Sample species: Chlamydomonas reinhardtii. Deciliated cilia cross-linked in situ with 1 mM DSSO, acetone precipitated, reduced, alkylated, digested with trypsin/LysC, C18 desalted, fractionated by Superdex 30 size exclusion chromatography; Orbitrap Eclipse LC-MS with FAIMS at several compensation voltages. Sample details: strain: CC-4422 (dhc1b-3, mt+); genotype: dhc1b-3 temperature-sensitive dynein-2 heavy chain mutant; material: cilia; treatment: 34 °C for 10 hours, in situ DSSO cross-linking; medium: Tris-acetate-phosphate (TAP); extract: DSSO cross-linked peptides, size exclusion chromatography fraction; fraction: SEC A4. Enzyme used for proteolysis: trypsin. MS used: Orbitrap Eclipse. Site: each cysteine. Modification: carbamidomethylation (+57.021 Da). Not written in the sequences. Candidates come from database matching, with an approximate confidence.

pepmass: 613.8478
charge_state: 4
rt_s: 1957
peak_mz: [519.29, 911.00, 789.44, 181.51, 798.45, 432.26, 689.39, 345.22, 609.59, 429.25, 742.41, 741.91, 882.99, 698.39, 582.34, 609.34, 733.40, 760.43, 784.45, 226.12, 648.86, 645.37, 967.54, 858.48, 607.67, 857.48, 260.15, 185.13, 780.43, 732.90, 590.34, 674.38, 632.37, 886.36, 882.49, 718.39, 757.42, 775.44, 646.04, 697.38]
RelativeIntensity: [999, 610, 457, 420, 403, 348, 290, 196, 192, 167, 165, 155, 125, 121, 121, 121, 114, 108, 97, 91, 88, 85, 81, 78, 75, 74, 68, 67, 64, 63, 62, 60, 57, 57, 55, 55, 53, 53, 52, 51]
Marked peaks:
  345.22 y3
  432.26 y4
  519.29 y5
  260.15 y5++
  632.37 y6
  689.39 y7
  760.43 y8
  857.48 y9
  429.25 y9++
  780.43 y24+++
  185.13 b2
  718.39 b7
  648.86 b13++
  698.39 b14++
  741.91 b15++
  798.45 b16++
  882.49 b18++
  911.00 b19++
  607.67 b19+++
  967.54 b20++
  645.37 b20+++
  674.38 b21+++
  732.90 b15-H2O++
  789.44 b16-H2O++
  609.34 precursor-H2O++++
  609.59 precursor-NH3++++
  226.12 internal-PAG
  742.41 b15++ M+1
  858.48 y9 M+1
Proposed peptides:
- LAEPHAVLGSALHVSLPAGLSSGLR - 99%
Elemental formula: C109H182N32O32; Monoisotopic mass: 2451.3598 Da; Share of listed intensity explained: 82%; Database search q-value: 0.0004; Protein's organism: Chlamydomonas reinhardtii; Observed mass: 2451.362 Da; Order not fixed by the main ion series: E3-V7, L8-H13, G23-R25